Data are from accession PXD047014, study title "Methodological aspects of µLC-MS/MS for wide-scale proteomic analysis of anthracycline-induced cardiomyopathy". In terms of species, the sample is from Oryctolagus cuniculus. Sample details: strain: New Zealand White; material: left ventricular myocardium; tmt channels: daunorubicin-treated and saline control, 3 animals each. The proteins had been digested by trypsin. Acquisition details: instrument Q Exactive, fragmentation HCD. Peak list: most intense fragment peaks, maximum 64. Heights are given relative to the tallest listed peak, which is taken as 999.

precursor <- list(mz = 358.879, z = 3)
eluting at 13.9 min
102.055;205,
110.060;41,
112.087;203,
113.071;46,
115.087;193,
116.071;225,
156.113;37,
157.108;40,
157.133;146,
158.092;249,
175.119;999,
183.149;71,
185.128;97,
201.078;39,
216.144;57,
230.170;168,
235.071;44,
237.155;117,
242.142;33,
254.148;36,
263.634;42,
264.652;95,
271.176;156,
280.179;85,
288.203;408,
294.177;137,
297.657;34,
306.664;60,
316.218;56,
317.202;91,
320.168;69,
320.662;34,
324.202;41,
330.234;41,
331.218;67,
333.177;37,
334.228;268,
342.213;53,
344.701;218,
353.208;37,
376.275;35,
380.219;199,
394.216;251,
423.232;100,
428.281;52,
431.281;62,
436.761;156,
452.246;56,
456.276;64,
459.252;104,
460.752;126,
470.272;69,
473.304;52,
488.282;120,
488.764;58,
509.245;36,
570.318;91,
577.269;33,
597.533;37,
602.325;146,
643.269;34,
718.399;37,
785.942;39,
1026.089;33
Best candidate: [TMT6plex]-SRNEAIR
Probability: 45%
Alternatives: [TMT6plex]-SRNEALR (confidence 45%)
I/L variants: identical fragment masses.
Measured neutral mass: 1073.615 Da
Ion assignments (top candidate): 102.055 is immonium E; 112.087 is immonium R-NH3; 157.108 is y1-H2O; 157.133 is internal-AI-CO; 158.092 is y1-NH3; 175.119 is y1; 185.128 is internal-AI; 230.170 is intact tag; 237.155 is b2++; 271.176 is y2-NH3; 288.203 is y2; 294.177 is b3++; 317.202 is b1; 342.213 is y3-NH3; 394.216 is b5++; 456.276 is b2-NH3; 470.272 is y4-H2O; 473.304 is b2; 488.282 is y4; 570.318 is b3-NH3; 602.325 is y5